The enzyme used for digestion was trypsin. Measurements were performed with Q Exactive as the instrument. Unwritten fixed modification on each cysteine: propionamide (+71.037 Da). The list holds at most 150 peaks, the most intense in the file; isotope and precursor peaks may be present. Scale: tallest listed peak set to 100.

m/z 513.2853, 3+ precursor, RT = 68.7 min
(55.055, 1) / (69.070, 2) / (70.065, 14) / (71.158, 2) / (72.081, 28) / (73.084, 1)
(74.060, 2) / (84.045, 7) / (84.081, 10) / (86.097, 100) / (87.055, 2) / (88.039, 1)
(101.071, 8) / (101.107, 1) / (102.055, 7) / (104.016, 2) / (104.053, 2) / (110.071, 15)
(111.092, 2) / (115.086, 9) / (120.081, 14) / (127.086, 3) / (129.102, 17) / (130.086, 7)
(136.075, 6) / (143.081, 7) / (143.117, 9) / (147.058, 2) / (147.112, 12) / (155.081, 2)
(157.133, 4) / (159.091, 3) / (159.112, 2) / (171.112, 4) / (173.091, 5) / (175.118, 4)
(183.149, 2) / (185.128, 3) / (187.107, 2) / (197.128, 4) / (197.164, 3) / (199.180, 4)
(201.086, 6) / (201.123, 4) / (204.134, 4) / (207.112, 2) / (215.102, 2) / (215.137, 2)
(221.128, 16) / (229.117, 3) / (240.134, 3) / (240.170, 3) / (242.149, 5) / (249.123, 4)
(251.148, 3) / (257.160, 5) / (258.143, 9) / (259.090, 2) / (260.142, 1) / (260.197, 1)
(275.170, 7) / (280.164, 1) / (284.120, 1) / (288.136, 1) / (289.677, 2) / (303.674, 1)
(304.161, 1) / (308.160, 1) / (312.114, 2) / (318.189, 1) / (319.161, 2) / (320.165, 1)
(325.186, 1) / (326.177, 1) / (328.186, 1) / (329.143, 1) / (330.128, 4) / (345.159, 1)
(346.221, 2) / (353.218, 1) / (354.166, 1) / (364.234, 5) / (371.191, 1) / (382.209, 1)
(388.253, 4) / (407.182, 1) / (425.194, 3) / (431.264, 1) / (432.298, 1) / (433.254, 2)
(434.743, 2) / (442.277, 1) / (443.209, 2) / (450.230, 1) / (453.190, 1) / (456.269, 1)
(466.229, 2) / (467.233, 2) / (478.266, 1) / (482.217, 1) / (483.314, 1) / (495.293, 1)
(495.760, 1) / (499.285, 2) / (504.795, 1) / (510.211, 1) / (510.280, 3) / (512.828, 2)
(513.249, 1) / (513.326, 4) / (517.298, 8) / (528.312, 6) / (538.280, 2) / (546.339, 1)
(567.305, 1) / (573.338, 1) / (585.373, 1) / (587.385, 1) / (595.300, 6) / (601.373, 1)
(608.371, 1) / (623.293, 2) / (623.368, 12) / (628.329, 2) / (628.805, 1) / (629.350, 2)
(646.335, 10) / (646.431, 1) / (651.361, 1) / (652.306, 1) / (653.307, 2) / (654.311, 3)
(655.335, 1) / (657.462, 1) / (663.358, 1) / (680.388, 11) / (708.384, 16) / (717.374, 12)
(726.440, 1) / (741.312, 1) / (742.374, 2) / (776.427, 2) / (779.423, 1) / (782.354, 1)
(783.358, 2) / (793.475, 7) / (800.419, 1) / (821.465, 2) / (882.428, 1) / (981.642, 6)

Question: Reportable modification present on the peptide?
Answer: The answer is no.

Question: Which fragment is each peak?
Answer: L/I immonium (86.10), y1-18 (129.10), b6 (708.38), H immonium (110.07), a5 (623.37), y1 (147.11), y6 (717.37), a6 (680.39), y5 (646.34), K-17 immonium (84.08), y2-17 (258.14), y4 (517.30), Q immonium (101.07), a7 (793.48), E-18 immonium (84.05), E immonium (102.06), y1-17 (130.09), y2 (275.17), b3 (364.23), y2-18 (257.16), y3 (388.25), internal AEE (330.13), a2 (199.18), a4 (510.28), internal LHC (425.19), b4 (538.28), internal LAEE (443.21), y1^2 (74.06), y5-18 (628.33), b7 (821.47), y4-18 (499.29), b3-18 (346.22), internal CLG (345.16), internal HCLG (482.22), K immonium (101.11), b5 (651.36)

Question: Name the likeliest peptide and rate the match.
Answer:
1) ILHCLGLAEEIQK | very high, 98%
Probable co-eluting peptide: AAVEWFDGK/2 at m/z 511.75, with b2 (143.08), y2 (204.13), b3 (242.15), y3 (319.16), b4 (371.19), y4 (466.23), y5 (652.31)